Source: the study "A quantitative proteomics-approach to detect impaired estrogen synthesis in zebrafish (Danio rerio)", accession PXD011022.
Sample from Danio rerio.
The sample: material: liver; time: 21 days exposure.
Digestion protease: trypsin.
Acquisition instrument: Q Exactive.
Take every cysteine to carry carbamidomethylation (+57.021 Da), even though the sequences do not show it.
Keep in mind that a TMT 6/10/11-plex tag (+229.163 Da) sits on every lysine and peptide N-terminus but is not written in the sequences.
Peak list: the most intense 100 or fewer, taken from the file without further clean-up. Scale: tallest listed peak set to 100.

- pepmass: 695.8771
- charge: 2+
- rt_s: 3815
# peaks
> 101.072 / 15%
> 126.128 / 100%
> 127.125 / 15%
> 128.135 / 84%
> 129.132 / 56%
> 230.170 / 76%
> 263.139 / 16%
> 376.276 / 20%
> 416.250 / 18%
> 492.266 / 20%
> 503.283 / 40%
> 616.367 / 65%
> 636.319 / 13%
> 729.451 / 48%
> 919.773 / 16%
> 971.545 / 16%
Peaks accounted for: 101.072 immonium Q, 126.128 reporter, 127.125 reporter, 128.135 reporter, 129.132 reporter, 230.170 tag ion, 416.250 b1, 503.283 b2, 616.367 b3, 729.451 b4, 971.545 b6
Proposed peptide: WSLLQNQTAT - almost certain
Mods: only the fixed ones; Monoisotopic mass: 1389.7455 Da; Precursor error: -4.2 ppm; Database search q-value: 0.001; From protein: Keratin, type II cytoskeletal 8 (krt8, Q6NWF6); Protein positions: 147-156; Organism: Danio rerio; Cleavage: one end was not made by the enzyme; Order taken from the database: Q5-N6, Q7-T10